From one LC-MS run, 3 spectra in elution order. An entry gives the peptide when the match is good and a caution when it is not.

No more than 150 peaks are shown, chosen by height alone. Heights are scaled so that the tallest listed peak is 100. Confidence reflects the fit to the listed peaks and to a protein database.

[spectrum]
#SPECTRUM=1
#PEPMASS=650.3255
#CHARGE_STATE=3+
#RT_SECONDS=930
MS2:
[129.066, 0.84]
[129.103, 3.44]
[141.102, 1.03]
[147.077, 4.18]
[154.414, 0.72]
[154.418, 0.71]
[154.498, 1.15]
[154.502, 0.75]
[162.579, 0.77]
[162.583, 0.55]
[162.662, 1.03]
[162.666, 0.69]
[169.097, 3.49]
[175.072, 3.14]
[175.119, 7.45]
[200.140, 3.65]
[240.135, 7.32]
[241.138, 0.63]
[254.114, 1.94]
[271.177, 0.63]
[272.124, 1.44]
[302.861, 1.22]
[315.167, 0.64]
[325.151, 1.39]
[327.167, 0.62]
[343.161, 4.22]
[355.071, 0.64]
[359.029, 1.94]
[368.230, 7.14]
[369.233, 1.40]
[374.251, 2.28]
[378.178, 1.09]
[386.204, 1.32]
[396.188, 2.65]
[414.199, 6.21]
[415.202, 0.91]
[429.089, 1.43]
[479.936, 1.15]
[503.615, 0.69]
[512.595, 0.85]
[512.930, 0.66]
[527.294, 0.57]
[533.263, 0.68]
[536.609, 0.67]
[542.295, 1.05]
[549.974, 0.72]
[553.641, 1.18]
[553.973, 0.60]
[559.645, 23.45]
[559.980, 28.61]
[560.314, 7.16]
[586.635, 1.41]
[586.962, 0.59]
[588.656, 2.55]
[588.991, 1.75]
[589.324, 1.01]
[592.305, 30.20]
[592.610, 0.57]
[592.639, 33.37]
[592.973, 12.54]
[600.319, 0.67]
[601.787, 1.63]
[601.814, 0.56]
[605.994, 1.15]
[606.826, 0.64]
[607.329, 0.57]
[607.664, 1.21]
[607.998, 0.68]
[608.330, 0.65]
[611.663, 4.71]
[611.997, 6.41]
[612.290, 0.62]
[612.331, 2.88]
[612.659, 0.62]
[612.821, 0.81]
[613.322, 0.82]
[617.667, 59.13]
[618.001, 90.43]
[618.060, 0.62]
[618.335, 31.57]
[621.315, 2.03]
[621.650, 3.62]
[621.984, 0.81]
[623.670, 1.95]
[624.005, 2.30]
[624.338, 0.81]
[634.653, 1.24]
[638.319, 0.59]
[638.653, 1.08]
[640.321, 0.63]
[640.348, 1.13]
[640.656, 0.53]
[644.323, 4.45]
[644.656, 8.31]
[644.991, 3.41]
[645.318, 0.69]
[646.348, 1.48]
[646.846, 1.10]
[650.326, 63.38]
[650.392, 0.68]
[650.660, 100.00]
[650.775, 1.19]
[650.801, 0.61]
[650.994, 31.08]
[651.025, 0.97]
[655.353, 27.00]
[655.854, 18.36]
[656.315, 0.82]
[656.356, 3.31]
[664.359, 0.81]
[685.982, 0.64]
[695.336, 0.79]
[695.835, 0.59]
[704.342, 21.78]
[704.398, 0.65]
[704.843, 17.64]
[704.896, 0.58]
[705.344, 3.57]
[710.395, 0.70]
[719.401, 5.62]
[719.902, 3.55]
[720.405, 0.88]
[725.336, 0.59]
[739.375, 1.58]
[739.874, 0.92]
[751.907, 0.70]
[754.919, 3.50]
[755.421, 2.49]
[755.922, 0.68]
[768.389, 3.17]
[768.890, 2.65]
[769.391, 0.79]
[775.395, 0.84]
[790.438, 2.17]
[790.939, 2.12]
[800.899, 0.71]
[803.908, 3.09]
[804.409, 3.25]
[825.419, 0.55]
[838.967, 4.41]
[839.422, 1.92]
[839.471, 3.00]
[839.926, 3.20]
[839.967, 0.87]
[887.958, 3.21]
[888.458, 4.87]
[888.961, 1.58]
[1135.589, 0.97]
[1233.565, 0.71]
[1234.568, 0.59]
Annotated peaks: y1 +R (175.119) | y3 +AK (374.251) | y6 +PSS(+79.97) (725.336) | y9++ +PSR (533.263) | y13++ (704.342) | y14++ +K (768.389) | y15++ +A (803.908) | y16++ +A (839.422) | y17++ +P (887.958) | y17+++ (592.305) | y18+++ +S (621.315) | b2 +SS (175.072) | b3 +P (272.124) | b4 +A (343.161) | b5 +A (414.199) | b6 +K (542.295) | b13++ (612.821) | y12-H3PO4++ (606.826) | y13-H3PO4++ (655.353) | y13-H2O++ (695.336) | y14-H3PO4++ (719.401) | y15-H3PO4++ (754.919) | y16-H3PO4++ (790.438) | y17-H3PO4++ (838.967) | b3-H2O (254.114) | b4-H2O (325.151) | b5-H2O (396.188) | b16-H3PO4++ (739.375) | a2 (147.077) | a4 (315.167) | a5 (386.204) | prec-H3PO4+++ (617.667) | prec-H2O+++ (644.323) | prec-NH3+++ (644.656) | prec+++ (650.326) | internal PA-CO (141.102) | internal PA (169.097) | internal AK (200.140) | internal PAA (240.135) | internal AAK (271.177) | internal SPAA (327.167) | internal PAAK (368.230) | internal PAA 13C (241.138) | internal PAAK 13C (369.233) | b5 13C (415.202) | y17+++ 13C (592.639) | y17+++ 13C2 (592.973) | y12-H3PO4++ 13C (607.329) | b13++ 13C (613.322) | prec-H3PO4+++ 13C (618.001) | prec-H3PO4+++ 13C2 (618.335) | y18+++ 13C (621.650) | y18+++ 13C2 (621.984) | prec-NH3+++ 13C (644.991) | prec+++ 13C (650.660) | prec+++ 13C2 (650.994) | y13-H3PO4++ 13C (655.854) | y13-H3PO4++ 13C2 (656.356) | y13-H2O++ 13C (695.835) | y13++ 13C (704.843) | y13++ 13C2 (705.344) | y14-H3PO4++ 13C (719.902) | y14-H3PO4++ 13C2 (720.405) | b16-H3PO4++ 13C (739.874) | y15-H3PO4++ 13C (755.421) | y15-H3PO4++ 13C2 (755.922) | y14++ 13C (768.890) | y14++ 13C2 (769.391) | y16-H3PO4++ 13C (790.939) | y15++ 13C (804.409) | y17-H3PO4++ 13C (839.471) | y16++ 13C (839.926) | y17-H3PO4++ 13C2 (839.967) | y17++ 13C (888.458) | y17++ 13C2 (888.961)
ID: SSPAAKPGSTPSRPSS(+79.97)AKR
Confidence in the match: long shot, 25%
Other candidates: SSPAAKPGST(+79.97)PSRPSSAKR, long shot, 20%; SSPAAKPGSTPSRPS(+79.97)SAKR, long shot, 15%; SSPAAKPGSTPS(+79.97)RPSSAKR, long shot, 15%
Localization is not certain.

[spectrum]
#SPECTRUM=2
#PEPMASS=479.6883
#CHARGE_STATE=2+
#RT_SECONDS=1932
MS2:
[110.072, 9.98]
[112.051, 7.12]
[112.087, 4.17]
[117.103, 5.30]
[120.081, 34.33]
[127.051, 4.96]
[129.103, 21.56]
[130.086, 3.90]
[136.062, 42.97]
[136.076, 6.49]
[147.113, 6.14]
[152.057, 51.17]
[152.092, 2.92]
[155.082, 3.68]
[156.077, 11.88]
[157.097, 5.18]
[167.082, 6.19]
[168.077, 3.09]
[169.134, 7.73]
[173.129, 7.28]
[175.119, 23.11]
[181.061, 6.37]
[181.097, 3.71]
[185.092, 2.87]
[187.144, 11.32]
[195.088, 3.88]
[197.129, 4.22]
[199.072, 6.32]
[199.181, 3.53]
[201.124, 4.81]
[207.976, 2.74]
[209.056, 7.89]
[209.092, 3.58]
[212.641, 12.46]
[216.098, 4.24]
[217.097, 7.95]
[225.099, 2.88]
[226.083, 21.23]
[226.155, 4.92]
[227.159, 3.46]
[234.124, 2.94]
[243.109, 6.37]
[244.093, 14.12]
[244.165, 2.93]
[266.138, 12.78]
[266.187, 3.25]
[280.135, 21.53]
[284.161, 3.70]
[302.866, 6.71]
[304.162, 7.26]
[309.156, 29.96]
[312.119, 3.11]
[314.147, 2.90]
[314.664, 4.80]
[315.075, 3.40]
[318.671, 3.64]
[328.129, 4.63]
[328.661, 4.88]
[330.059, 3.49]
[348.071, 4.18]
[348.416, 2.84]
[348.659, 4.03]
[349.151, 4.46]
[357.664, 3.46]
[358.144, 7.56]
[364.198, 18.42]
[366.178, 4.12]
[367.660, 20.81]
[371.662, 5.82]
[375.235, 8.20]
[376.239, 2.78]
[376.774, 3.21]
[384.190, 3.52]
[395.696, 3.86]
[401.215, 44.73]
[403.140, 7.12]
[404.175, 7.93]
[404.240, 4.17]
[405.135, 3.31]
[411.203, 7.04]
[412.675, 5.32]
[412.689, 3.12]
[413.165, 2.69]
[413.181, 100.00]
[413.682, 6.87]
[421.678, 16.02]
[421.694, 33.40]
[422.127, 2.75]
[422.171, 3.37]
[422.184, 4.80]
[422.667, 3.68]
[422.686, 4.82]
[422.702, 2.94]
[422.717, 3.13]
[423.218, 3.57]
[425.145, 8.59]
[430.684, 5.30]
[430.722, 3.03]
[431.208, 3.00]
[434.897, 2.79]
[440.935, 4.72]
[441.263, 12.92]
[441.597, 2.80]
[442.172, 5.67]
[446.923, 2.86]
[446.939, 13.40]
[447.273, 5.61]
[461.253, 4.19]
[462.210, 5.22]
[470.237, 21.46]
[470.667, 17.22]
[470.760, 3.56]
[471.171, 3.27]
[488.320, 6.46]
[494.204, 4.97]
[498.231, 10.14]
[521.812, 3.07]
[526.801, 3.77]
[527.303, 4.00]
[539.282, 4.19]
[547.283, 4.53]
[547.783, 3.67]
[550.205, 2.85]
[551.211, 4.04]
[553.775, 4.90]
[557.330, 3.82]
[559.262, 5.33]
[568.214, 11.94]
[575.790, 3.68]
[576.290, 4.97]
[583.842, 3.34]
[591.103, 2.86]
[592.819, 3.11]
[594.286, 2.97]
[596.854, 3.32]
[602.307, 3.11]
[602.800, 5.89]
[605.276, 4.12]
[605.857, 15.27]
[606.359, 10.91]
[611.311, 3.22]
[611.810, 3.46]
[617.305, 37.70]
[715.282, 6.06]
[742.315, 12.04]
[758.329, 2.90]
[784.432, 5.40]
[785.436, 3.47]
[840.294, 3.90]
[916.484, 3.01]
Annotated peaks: y1 +R (175.119) | y2 +E (304.162) | y3 +P (401.215) | y4 +S(+79.97) (568.214) | y5 +F (715.282) | y5++ (358.144) | b2 +EN (244.093) | y3-NH3 (384.190) | y4-H3PO4 (470.237) | y4-H2O (550.205) | y5-H3PO4 (617.305) | y5-H3PO4++ (309.156) | y6-H3PO4++ (366.178) | b2-H2O (226.083) | a2 (216.098) | imm(R-NH3) (112.087) | imm(F) (120.081)
ID: ENFS(+79.97)PER
Confidence in the match: near certain, 98%
Other candidates: nothing close
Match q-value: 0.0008

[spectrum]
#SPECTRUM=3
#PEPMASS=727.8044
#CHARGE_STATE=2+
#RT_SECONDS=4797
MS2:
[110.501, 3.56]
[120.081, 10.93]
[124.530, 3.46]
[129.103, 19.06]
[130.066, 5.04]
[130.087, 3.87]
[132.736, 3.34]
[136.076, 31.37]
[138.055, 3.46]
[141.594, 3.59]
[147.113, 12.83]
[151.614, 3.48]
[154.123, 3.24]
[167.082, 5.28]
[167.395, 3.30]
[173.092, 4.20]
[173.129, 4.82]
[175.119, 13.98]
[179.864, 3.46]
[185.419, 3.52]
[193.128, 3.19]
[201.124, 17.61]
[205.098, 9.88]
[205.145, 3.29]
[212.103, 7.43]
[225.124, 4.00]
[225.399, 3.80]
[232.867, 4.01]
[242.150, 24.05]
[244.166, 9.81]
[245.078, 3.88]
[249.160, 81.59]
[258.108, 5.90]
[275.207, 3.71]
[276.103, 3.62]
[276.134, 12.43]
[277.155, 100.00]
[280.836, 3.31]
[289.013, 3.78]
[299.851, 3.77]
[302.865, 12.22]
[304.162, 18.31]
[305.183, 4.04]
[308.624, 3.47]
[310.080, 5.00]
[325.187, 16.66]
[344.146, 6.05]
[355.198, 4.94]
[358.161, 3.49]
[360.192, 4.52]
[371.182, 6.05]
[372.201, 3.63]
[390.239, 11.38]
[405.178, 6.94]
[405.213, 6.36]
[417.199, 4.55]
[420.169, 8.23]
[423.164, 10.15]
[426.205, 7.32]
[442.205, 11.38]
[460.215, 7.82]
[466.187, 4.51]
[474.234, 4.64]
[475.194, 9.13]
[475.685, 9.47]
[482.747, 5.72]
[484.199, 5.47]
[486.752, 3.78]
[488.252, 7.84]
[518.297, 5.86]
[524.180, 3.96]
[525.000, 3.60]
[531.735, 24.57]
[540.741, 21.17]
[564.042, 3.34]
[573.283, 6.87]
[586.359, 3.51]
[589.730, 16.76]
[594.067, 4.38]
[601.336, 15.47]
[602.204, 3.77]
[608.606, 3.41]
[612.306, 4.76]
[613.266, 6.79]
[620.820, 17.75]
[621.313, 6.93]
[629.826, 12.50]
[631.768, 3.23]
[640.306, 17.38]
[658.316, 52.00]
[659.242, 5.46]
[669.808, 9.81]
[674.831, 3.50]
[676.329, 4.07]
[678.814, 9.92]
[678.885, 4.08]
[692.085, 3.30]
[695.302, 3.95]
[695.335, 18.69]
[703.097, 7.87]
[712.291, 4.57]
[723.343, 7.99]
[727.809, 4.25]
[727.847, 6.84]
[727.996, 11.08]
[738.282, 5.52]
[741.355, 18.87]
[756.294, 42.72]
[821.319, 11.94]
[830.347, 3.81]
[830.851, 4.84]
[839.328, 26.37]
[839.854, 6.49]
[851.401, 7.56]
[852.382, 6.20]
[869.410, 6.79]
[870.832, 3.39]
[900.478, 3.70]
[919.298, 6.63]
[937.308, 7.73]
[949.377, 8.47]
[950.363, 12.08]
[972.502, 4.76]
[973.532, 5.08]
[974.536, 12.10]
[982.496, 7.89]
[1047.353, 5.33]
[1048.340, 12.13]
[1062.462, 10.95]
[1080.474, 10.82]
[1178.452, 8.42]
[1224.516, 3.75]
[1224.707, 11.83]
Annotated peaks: y1 +R (175.119) | y2 +E (304.162) | y5 +TSS(+79.97) (659.242) | y6 +P (756.294) | y7 +T(+79.97) (937.308) | y9 +LQ (1178.452) | y9++ (589.730) | b2 +LY (277.155) | b3 +L (390.239) | b4 +Q (518.297) | y4-H3PO4 (460.215) | y6-H3PO4 (658.316) | y6-H2O (738.282) | y7-H3PO4 (839.328) | y7-H2O (919.298) | y7-H3PO4++ (420.169) | y8-H2O (1047.353) | y8-NH3 (1048.340) | y8-H3PO4++ (484.199) | y8-H2O++ (524.180) | y9-H3PO4 (1080.474) | y9-H3PO4++ (540.741) | b5-H3PO4 (601.336) | a2 (249.160) | prec-H3PO4++ (678.814) | internal LQ (242.150) | internal QT(+79.97) (310.080) | internal YLQ (405.213) | internal LQT(+79.97) (423.164) | imm(Y) (136.076)
ID: LYLQT(+79.97)PTSS(+79.97)ER
Confidence in the match: likely, 70%
Other candidates: LYLQT(+79.97)PTS(+79.97)SER, long shot, 30%
Localization is not certain.

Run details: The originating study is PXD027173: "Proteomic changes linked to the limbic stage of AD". The sample was obtained from Homo sapiens. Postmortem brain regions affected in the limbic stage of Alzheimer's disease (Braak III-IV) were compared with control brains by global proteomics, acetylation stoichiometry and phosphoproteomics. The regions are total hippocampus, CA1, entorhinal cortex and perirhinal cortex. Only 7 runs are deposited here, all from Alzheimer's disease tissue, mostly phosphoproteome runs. Sample conditions: material: brain tissue, entorhinal cortex; clinical group: Alzheimer's disease (Braak stage III-IV); extract: Fe(III)-IMAC phosphopeptide enrichment. Protein digestion was performed with trypsin. Fragment spectra were generated by HCD and measured on Q Exactive HF.